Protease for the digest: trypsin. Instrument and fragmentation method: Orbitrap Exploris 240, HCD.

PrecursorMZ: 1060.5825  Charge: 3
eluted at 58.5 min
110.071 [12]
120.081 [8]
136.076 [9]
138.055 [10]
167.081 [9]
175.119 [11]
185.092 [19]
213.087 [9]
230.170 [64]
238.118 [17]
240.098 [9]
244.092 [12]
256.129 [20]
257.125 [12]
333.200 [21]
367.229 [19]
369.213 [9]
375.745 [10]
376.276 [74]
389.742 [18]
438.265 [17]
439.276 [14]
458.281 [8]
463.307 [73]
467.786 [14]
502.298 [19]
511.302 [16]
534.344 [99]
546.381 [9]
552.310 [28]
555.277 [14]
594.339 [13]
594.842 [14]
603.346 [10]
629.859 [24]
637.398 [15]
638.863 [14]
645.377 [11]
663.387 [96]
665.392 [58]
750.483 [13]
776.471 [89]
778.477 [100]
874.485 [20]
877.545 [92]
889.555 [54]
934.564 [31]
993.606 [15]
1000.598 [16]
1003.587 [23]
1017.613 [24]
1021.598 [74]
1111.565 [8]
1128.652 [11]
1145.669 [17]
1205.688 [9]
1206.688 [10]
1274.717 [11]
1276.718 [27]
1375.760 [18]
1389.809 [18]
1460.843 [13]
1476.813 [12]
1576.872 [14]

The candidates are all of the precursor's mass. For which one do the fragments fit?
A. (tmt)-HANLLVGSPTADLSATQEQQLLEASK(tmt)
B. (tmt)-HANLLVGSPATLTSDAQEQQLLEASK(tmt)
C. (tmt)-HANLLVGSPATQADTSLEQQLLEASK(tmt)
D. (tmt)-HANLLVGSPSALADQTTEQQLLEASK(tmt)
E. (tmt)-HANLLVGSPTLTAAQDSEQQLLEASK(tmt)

Selected: D, (tmt)-HANLLVGSPSALADQTTEQQLLEASK(tmt).

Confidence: almost certain
Peak identities:
mz,ion
110.071,H immonium
167.081,int(SP-18)
185.092,int(SP)
230.170,whole tag
238.118,int(PSA-18)
244.092,int(DQ)
256.129,int(PSA)
257.125,int(QQ)
333.200,b4^2
367.229,b1
369.213,int(PSAL)
376.276,y1
389.742,b5^2
438.265,b2
439.276,b6^2
463.307,y2
467.786,b7^2
502.298,b8-18^2
511.302,b8^2
534.344,y3
552.310,b3
555.277,int(PSALAD)
594.339,b10-18^2
594.842,b10-18^2 iso1
603.346,b10^2
629.859,b11-18^2
637.398,a4
638.863,b11^2
645.377,y4-18
663.387,y4
665.392,b4
750.483,a5
776.471,y5
778.477,b5
877.545,b6
889.555,y6
934.564,b7
993.606,a8
1003.587,b8-18
1017.613,y7
1021.598,b8
1128.652,y8-17
1145.669,y8
1205.688,b10
1206.688,b10 iso1
1274.717,y9
1276.718,b11
1375.760,y10
1389.809,b12
1460.843,b13
1476.813,y11